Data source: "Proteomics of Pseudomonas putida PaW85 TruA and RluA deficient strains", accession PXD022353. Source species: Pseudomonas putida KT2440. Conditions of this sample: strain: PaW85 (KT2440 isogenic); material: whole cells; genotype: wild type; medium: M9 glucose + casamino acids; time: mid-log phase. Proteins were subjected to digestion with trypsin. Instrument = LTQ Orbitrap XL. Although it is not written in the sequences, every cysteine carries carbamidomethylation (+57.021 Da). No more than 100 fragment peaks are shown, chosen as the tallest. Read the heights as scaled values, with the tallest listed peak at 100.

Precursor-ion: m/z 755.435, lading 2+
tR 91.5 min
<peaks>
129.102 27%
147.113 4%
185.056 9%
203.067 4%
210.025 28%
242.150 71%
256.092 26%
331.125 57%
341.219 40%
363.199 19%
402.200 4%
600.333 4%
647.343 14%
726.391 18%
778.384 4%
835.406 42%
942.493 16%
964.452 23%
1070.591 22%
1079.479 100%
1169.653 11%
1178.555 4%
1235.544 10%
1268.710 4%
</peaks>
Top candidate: LQVVKVENPDLQK (99%)
Theoretical neutral mass: 1508.8562 Da; Explained intensity: 35%; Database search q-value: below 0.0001; Protein: Uncharacterized protein (PP_3611, Q88GV6); Species: Pseudomonas putida; Precursor neutral mass: 1508.855 Da
Marked peaks:
* 129.10 = y1-H2O+
* 147.11 = y1+
* 242.15 = b2+
* 341.22 = b3+
* 600.33 = y5+
* 942.49 = y8+
* 1070.59 = y9+
* 1169.65 = y10+
* 1268.71 = y11+
Another precursor seems to contribute: DSAGVDEGMNGLSTR (2+), giving b2+ 203.07, b4+ 331.13, y3+ 363.20, y6+ 647.34, y7+ 778.38, y8+ 835.41, y9+ 964.45, y10+ 1079.48, y11+ 1178.56